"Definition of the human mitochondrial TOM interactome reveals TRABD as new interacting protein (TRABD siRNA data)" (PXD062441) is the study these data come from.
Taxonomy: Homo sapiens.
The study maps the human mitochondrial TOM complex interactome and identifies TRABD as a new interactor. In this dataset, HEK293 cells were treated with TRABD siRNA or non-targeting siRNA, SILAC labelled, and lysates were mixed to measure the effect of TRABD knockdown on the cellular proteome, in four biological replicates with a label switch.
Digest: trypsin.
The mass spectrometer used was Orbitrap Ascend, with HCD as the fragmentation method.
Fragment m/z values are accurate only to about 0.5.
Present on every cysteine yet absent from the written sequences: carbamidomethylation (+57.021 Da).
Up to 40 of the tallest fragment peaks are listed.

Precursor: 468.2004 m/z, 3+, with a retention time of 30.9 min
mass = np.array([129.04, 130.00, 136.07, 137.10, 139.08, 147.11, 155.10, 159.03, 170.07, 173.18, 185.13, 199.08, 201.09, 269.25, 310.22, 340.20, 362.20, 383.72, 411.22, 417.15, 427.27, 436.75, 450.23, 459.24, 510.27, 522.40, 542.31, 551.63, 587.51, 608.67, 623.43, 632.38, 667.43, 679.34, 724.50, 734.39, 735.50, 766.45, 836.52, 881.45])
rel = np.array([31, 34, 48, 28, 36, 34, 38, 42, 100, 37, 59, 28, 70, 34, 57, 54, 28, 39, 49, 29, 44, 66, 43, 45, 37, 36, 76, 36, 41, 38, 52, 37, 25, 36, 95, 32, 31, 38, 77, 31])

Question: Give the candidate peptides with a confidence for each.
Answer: WGDYDSHDIER[Label:13C(6)15N(4)]
Confidence in the match: 0.99

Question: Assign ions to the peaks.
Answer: 185.13 -> y1 | 427.27 -> y3 | 542.31 -> y4 | 679.34 -> y5 | 340.20 -> y5++ | 766.45 -> y6 | 383.72 -> y6++ | 881.45 -> y7 | 608.67 -> y10++ | 136.07 -> imm(Y) | 159.03 -> imm(W)

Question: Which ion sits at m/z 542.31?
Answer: Identity of m/z 542.31: y4 - the last 4 residues (DIER), charge 1+.

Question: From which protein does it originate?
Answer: Pre-mRNA-processing-splicing factor 8 (PRPF8, Q6P2Q9), residues 1668 to 1678.